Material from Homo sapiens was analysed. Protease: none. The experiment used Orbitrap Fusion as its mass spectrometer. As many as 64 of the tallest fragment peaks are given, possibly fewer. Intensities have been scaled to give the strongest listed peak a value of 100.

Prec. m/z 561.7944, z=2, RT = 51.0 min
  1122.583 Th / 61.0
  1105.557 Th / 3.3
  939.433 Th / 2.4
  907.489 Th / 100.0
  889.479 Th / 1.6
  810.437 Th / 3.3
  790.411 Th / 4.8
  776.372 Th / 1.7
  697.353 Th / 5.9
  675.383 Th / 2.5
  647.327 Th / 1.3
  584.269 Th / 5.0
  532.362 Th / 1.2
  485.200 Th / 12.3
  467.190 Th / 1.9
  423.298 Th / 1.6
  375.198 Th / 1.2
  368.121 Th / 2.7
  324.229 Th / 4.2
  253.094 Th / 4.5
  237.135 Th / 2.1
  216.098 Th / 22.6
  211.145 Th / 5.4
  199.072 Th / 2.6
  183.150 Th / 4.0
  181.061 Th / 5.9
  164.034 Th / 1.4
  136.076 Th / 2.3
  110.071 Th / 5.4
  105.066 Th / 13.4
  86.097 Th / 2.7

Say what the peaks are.
imm. L/I 86.097, imm. H 110.071, internal-PL-CO 183.150, b2-NH3 199.072, internal-PL 211.145, b2 216.098, internal-VH 237.135, internal-HD 253.094, internal-PLL 324.229, internal-HDD 368.121, internal-PLLV 423.298, y4-H2O 467.190, y4 485.200, y5 584.269, internal-PLLVHD 675.383, y6 697.353, y7 810.437, y8-H2O 889.479, y8 907.489, prec 1122.583

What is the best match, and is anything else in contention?
1) SQPLLVHDDV	0.99

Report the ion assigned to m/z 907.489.
m/z 907.489, ion y8, the last 8 residues (PLLVHDDV), charge 1+.